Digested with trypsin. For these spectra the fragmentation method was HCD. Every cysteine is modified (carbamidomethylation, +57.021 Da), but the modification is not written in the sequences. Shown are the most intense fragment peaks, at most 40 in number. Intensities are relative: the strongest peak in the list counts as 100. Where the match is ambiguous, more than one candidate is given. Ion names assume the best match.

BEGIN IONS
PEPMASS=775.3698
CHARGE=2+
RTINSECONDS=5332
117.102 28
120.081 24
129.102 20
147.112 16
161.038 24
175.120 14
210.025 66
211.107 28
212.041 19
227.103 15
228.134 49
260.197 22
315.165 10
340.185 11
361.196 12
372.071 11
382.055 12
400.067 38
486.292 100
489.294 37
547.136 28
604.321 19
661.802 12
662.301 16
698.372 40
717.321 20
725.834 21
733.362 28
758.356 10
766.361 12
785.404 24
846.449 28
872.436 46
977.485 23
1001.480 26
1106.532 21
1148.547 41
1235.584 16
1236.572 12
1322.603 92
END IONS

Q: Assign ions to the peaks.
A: 175.120 y1 +R | 361.196 y2 +W | 489.294 y3 +K | 604.321 y4 +D | 733.362 y5 +E | 846.449 y6 +L | 977.485 y7 +M | 1106.532 y8 +E | 1235.584 y9 +E | 1322.603 y10 +S | 661.802 y10^2 | 725.834 y11^2 +Q | 228.134 b2 +VQ | 315.165 b3 +S | 717.321 y11-17^2 | 211.107 b2-17 | 766.361 precursor-18^2 | 662.301 y10^2 iso1

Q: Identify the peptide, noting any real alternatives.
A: VQSEEMLEDKWR (0.99)

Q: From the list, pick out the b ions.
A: b2 and b3.

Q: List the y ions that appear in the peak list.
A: y1, y2, y3, y4, y5, y6, y7, y8, y9, y10 and y11.